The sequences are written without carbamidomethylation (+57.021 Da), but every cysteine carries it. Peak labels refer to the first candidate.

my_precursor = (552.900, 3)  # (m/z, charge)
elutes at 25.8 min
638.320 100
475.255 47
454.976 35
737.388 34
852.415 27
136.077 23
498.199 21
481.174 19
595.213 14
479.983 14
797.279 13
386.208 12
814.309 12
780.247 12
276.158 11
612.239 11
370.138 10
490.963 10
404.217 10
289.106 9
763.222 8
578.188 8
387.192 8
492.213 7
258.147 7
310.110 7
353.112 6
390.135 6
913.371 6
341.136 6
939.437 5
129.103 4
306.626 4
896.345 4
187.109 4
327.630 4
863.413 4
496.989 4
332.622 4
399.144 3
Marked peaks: 276.158 -> y(2) +EK; 404.217 -> y(3) +Q; 475.255 -> y(4) +A; 638.320 -> y(5) +Y; 737.388 -> y(6) +V; 852.415 -> y(7) +D; 129.103 -> y(1)-H2O; 258.147 -> y(2)-H2O; 386.208 -> y(3)-H2O; 387.192 -> y(3)-NH3; 492.213 -> YAQE internal; 136.077 -> immonium Y
Assignment: [+42.0106]-M[+15.9949]NGDQNSDVYAQEK (90%)
Modified residues: acetylation on the N-terminus and oxidation on M1
Molecular formula: C66H101N19O29S
Theoretical neutral mass: 1655.6733 Da
Intensity explained: 53%
Bond coverage: 6 of 13
Source protein: Farnesyl pyrophosphate synthase (FDPS, P14324)
Protein positions: 67-80
Order not shown by the fragments: M1-S7, E13-K14

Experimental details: In terms of species, the sample is from Homo sapiens. Protease used: trypsin. The fragmentation method was HCD.